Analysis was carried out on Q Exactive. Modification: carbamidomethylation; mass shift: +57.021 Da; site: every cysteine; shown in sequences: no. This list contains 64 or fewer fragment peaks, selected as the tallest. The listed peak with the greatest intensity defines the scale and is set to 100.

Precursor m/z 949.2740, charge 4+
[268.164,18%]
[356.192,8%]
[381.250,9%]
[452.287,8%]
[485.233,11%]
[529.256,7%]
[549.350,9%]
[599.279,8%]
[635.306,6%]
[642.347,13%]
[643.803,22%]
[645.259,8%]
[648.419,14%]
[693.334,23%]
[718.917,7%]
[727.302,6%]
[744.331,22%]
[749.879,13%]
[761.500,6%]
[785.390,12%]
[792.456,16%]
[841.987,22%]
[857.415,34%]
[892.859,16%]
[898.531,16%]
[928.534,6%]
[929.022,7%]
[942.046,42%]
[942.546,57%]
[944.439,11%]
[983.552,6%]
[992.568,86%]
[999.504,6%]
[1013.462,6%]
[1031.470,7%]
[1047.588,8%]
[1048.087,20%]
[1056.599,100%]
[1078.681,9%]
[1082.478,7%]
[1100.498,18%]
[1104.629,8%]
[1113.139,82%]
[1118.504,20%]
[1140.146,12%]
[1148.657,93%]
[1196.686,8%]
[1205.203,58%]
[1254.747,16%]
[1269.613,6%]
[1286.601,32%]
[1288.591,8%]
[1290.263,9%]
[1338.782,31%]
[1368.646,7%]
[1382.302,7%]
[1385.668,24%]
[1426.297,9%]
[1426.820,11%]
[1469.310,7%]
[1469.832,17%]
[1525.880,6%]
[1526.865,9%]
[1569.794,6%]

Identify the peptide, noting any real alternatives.
#1 GLGQECVLSSSPAVLALQTSLVFSRDFGLLVFVRK | 99%

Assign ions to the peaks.
268.164 int. PAV, 356.192 b4, 381.250 y6²⁺, 452.287 int. PAVLA, 485.233 b5, 549.350 y4, 645.259 b6, 648.419 y5, 718.917 y12²⁺, 727.302 b7-NH3, 744.331 b7, 761.500 y6, 792.456 y13²⁺, 841.987 y14²⁺, 857.415 b8, 892.859 y24³⁺, 898.531 y15²⁺, 942.046 y16²⁺, 942.546 y16²⁺ isotope, 944.439 b9, 983.552 y17-H2O²⁺, 992.568 y17²⁺, 1013.462 b10-H2O, 1031.470 b10, 1047.588 y18-H2O²⁺, 1048.087 y18-NH3²⁺, 1056.599 y18²⁺, 1078.681 y9, 1100.498 b11-H2O, 1104.629 y19-NH3²⁺, 1113.139 y19²⁺, 1118.504 b11, 1140.146 y20-NH3²⁺, 1148.657 y20²⁺, 1196.686 y21-NH3²⁺, 1205.203 y21²⁺, 1254.747 y22²⁺, 1286.601 b13, 1290.263 y23²⁺, 1338.782 y24²⁺, 1368.646 b14-NH3, 1382.302 y25²⁺, 1385.668 b14, 1469.310 y27²⁺, 1469.832 y27²⁺ isotope, 1525.880 y28²⁺, 1569.794 b16

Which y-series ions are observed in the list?
y4, y5, y6, y9, y12, y13, y14, y15, y16, y17, y18, y19, y20, y21, y22, y23, y24, y25, y27 and y28.

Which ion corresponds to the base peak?
The ion y18²⁺ accounts for m/z 1056.599: the last 18 residues (QTSLVFSRDFGLLVFVRK), charge 2+.

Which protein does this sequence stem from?
DNA-dependent protein kinase catalytic subunit (PRKDC, P78527), residues 37 to 71.